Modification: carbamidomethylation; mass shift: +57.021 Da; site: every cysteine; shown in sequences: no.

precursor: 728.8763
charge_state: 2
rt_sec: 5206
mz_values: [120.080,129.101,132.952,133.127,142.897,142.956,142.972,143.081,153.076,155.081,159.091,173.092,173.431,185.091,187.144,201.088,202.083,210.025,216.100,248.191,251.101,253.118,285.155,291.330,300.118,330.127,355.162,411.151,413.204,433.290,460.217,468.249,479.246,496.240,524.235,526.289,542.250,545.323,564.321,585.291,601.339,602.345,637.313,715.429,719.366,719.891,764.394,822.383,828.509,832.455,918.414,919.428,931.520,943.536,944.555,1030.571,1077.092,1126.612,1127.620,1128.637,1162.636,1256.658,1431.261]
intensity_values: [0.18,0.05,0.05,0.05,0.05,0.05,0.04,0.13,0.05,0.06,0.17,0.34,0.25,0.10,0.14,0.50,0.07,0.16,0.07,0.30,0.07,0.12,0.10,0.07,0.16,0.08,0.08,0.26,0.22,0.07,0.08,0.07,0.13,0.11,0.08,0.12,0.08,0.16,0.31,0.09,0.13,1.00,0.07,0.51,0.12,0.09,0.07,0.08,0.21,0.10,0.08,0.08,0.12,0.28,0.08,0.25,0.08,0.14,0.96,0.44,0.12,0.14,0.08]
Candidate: AEEPSDLIGPEAPK[Label:2H(4)] 99%
Calculated monoisotopic mass: 1455.7395 Da
Precursor mass error: -1.0 ppm
Bond coverage: 9 of 13
Neutral mass: 1455.738 Da
Residues whose order the peaks leave open: A1-E2, P10-A12, P13-K14
Annotated peaks:
| m/z | ion |
|---|---|
| 248.191 | y2 |
| 545.323 | y5 |
| 602.345 | y6 |
| 715.429 | y7 |
| 828.509 | y8 |
| 943.536 | y9 |
| 1030.571 | y10 |
| 1127.620 | y11 |
| 564.321 | y11^2 |
| 1256.658 | y12 |
| 201.088 | b2 |
| 330.127 | b3 |
| 133.127 | y1-H2O |
| 173.092 | a2 |
| 155.081 | int(GP) |
| 185.091 | int(PS) |
| 300.118 | int(PSD) |
| 355.162 | int(GPEA) |
| 413.204 | int(PSDL) |
| 526.289 | int(PSDLI) |

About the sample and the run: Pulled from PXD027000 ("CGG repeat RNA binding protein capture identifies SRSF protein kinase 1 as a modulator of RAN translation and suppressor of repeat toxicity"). Sample: Homo sapiens. The sample: strain: HEK293T; material: cells; extract: FLAG pull-down of PP7-tagged RNA. Digestion: trypsin. Instrument = Orbitrap Fusion; fragmentation = HCD.